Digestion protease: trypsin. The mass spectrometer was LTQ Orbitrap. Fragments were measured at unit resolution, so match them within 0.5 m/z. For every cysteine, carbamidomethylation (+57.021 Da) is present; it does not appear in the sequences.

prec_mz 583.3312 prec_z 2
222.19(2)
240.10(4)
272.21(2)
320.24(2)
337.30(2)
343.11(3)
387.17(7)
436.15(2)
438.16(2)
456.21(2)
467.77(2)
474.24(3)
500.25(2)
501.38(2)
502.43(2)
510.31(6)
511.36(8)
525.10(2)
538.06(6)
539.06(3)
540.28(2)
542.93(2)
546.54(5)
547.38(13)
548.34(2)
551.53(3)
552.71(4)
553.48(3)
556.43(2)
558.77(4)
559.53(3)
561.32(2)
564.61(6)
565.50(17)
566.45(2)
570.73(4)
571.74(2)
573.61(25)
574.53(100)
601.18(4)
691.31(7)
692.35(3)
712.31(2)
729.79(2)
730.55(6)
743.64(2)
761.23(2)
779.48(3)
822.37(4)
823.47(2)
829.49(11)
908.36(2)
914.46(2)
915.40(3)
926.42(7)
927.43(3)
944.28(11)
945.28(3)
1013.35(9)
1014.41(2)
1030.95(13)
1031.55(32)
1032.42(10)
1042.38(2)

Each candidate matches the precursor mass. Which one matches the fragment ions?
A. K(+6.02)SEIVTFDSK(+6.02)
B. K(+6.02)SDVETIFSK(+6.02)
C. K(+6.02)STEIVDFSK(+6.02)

Selected: B, K(+6.02)SDVETIFSK(+6.02).

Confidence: 0.99
Annotated peaks:
ion	m/z
y2	240.10
y3	387.17
y4	500.25
b5-H2O	547.38
b5	565.50
b5 iso1	566.45
precursor-H2O 2+	574.53
y5	601.18
b7-H2O	761.23
b7	779.48
y7	829.49
y8	944.28
y8 iso1	945.28
b9	1013.35
y9	1031.55
y9 iso1	1032.42